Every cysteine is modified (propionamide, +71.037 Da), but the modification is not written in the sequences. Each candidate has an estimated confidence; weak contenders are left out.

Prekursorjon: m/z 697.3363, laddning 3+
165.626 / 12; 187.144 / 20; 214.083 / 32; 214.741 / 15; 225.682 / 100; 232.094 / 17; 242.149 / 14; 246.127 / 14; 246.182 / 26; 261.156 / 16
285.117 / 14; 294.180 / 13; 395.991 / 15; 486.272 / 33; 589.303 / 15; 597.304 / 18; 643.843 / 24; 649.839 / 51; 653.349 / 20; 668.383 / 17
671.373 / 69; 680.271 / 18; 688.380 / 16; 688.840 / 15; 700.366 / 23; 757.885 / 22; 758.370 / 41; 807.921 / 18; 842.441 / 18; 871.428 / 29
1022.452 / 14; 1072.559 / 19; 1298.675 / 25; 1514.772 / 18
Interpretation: SGSACVDTPEEGYHAVAVVK (90%)
Theoretical neutral mass: 2088.9786 Da
Mass error: +4.0 ppm
Share of listed intensity explained: 31%
Bonds covered: 6 of 19
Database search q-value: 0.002
Observed mass: 2088.987 Da
Order taken from the database: S1-S3, A4-V6, P9-E10, E11-V18, V19-K20
Fragment ions:
m/z 246.182: y2
m/z 1072.559: y10
m/z 1298.675: y12
m/z 649.839: y12²⁺
m/z 700.366: y13²⁺
m/z 1514.772: y14
m/z 757.885: y14²⁺
m/z 232.094: b3
m/z 214.083: b3-H2O
m/z 285.117: b4-H2O
m/z 242.149: int(AVA)

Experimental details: Enzyme: trypsin. Acquisition: HCD on Orbitrap Exploris 240.